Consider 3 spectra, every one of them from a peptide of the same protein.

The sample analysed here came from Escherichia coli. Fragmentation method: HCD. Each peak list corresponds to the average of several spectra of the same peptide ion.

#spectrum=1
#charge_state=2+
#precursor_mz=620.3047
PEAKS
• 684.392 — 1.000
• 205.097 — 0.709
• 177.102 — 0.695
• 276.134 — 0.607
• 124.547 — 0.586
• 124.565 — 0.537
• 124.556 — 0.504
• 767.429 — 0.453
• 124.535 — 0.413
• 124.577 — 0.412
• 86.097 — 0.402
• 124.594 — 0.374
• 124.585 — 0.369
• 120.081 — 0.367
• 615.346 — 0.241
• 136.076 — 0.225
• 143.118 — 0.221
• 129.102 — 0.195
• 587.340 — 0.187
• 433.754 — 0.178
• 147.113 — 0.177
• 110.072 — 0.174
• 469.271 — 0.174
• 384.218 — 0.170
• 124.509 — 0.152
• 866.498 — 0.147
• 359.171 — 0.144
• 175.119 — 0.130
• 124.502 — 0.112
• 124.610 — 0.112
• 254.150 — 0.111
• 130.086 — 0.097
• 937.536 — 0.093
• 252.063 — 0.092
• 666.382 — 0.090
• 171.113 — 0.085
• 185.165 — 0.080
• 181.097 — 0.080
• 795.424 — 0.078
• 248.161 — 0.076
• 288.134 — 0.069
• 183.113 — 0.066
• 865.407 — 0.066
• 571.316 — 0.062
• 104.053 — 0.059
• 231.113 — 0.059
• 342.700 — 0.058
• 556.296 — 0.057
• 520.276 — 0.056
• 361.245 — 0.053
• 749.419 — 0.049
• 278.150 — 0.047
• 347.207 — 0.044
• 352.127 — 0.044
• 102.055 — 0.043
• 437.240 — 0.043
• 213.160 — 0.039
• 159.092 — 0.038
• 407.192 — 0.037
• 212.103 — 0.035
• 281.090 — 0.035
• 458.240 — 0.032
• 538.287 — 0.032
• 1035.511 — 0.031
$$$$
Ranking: {"GFAVT[Phospho]PPELTK": 0.99}
Ions assigned:
y6	684.392
b2	205.097
a2	177.102
b3	276.134
y7-H3PO4	767.429
immonium L/I	86.097
immonium F	120.081
internal AV-CO	143.118
y1-H2O	129.102
y5	587.340
y8-H3PO4(2+)	433.754
y1	147.113
y9-H3PO4(2+)	469.271
y7-H3PO4(2+)	384.218
y8-H3PO4	866.498
y1-NH3	130.086
y9-H3PO4	937.536
y6-H2O	666.382
internal AV	171.113
y2	248.161
y7	865.407
prec-H3PO4(2+)	571.316
y6(2+)	342.700
y3	361.245
internal AVT[Phospho]	352.127
immonium E	102.055
internal PPEL	437.240
internal VT[Phospho]	281.090
b5-H3PO4	458.240
internal PPELT	538.287
y9	1035.511

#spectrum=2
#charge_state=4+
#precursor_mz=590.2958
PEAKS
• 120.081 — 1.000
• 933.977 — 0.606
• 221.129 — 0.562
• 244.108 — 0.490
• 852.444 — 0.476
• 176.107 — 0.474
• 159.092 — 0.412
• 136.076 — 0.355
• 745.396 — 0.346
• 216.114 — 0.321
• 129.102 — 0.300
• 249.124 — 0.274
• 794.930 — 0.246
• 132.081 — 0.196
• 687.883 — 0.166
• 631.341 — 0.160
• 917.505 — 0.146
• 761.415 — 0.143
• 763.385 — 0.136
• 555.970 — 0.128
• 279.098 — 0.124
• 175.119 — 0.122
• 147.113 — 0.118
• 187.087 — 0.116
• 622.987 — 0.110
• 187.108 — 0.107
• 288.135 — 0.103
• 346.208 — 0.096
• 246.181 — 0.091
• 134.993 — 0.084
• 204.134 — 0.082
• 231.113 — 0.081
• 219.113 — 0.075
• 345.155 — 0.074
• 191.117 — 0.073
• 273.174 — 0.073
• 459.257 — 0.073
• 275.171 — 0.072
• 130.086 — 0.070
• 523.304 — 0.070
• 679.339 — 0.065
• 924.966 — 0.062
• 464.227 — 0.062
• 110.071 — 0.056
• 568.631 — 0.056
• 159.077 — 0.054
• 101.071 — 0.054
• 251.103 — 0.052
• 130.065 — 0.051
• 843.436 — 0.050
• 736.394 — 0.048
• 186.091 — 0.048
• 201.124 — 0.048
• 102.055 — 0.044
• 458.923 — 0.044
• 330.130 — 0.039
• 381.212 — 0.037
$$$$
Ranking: {"FTGWYDVDLSEKGVSEAKAAGK": 0.99}
Ions assigned:
immonium F	120.081
y18(2+)	933.977
a2	221.129
internal GW	244.108
y17(2+)	852.444
immonium W	159.092
immonium Y	136.076
y15(2+)	745.396
internal GW-CO	216.114
y1-H2O	129.102
b2	249.124
y16(2+)	794.930
y14(2+)	687.883
y13(2+)	631.341
y10	917.505
y8	761.415
internal YD	279.098
y1	147.113
y18(3+)	622.987
y2-NH3	187.108
b3-H2O	288.135
y4	346.208
y2	204.134
b2-H2O	231.113
internal TGW	345.155
y6(2+)	273.174
y10(2+)	459.257
y3	275.171
y1-NH3	130.086
y11(2+)	523.304
y18-H2O(2+)	924.966
y17(3+)	568.631
internal TG	159.077
internal YD-CO	251.103
y15-H2O(2+)	736.394
internal LS	201.124
immonium E	102.055
y14(3+)	458.923
internal DVD	330.130
y8(2+)	381.212

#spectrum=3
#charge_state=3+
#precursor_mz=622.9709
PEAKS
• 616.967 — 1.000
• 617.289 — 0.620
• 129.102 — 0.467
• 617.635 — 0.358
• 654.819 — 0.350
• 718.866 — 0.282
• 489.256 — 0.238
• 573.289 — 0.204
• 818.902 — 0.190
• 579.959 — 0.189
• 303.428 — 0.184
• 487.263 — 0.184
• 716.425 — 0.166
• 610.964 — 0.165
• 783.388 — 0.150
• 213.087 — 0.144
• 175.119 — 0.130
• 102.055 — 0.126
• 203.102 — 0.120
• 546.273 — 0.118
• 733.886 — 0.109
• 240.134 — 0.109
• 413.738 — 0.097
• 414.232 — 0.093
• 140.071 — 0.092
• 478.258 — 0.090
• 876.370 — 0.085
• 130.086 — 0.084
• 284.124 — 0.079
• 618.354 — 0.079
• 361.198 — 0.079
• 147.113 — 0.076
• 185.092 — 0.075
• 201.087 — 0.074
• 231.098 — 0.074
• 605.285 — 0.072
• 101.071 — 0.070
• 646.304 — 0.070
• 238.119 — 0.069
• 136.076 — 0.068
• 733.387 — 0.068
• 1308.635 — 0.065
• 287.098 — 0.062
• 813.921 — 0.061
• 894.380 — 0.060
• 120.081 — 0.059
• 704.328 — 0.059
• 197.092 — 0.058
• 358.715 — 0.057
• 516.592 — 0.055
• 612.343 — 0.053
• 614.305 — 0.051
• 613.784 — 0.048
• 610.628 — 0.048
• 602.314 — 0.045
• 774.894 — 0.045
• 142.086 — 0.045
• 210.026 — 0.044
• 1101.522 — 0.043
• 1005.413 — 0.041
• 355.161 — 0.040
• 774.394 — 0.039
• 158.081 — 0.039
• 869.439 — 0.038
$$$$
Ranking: {"ETAEKYGDEQVKQWR": 0.99}
Ions assigned:
prec-H2O(3+)	616.967
prec-NH3(3+)	617.289
y10(2+)	654.819
y11(2+)	718.866
y3	489.256
y9(2+)	573.289
y13(2+)	818.902
y14(3+)	579.959
y7(2+)	487.263
y5	716.425
y12(2+)	783.388
b2-H2O	213.087
y1	175.119
a1	102.055
a2	203.102
y13(3+)	546.273
y6-NH3(2+)	414.232
y7-H2O(2+)	478.258
b8-H2O	876.370
b3-H2O	284.124
y2	361.198
internal AE	201.087
b2	231.098
immonium Q	101.071
y10-NH3(2+)	646.304
immonium Y	136.076
y10	1308.635
b8	894.380
b6-H2O	704.328
y5(2+)	358.715
y12-H2O(2+) 13C	774.894
b9-H2O	1005.413
y12-H2O(2+)	774.394
y14(2+)	869.439

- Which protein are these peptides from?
  2,3-bisphosphoglycerate-dependent phosphoglycerate mutase (gpmA, P62707).

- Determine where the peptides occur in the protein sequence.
  FTGWYDVDLSEKGVSEAKAAGK (22-43), ETAEKYGDEQVKQWR (102-116), GFAVTPPELTK (118-128).

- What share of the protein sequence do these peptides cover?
  A total of 48 of 250 residues (19%).